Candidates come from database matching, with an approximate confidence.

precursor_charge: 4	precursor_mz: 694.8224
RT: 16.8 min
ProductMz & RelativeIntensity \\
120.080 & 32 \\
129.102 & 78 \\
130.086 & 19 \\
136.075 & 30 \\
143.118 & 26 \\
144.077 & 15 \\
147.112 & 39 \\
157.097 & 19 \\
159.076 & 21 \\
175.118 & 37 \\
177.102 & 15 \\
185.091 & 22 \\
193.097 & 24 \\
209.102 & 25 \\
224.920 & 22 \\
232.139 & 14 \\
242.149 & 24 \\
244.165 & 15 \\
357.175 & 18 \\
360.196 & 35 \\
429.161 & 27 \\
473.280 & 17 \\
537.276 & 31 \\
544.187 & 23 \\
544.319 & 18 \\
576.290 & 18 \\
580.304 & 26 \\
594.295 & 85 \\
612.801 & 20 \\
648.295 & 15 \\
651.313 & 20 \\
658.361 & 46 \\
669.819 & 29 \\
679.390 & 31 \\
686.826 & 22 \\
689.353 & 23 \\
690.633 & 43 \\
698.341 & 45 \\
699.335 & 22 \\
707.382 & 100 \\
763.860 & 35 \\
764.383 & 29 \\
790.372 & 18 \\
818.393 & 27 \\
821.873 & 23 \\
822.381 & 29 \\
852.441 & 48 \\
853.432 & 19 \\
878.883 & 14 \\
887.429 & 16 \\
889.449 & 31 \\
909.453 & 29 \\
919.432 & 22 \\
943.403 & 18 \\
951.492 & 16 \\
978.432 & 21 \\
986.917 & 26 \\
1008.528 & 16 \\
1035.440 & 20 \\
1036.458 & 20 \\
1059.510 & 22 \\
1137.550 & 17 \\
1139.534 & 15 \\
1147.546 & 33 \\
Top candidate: AHGTAVGLPSEDDMGNSEVGH[Carbamidomethyl]NALGAGR
Match probability: 80%
Alternatives: AHGTAVGLPSEDDMGNSE[Carbamidomethyl]VGHNALGAGR - 5%
Positional isomers that this scan does not fully resolve.
Measured neutral mass: 2775.260 Da
Peak labels (first sequence): 707.382 [b8+], 594.295 [b7+], 129.102 [int. VG-CO], 852.441 [y8+], 658.361 [y7+], 698.341 [y14++], 690.633 [y20+++], 175.118 [y1+], 360.196 [y4+], 763.860 [y15++], 537.276 [b6+], 669.819 [y13++], 909.453 [y9+], 429.161 [int. PSED], 986.917 [y19++], 209.102 [b2+], 242.149 [int. ALG], 544.187 [int. PSEDD], 185.091 [int. PS], 159.076 [int. GT], 1035.440 [y20++], 612.801 [y12++], 157.097 [int. VG], 576.290 [b7-H2O+], 544.319 [y6+], 943.403 [y18++], 473.280 [y5+], 1008.528 [y10+], 878.883 [y17++], 232.139 [y2+]

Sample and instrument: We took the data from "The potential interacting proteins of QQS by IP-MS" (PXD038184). Biological source: Arabidopsis thaliana. Sample details: material: anthers; time: flower stage 12-15; extract: immunoprecipitate. Cleavage enzyme: trypsin. Acquired on LTQ with HCD.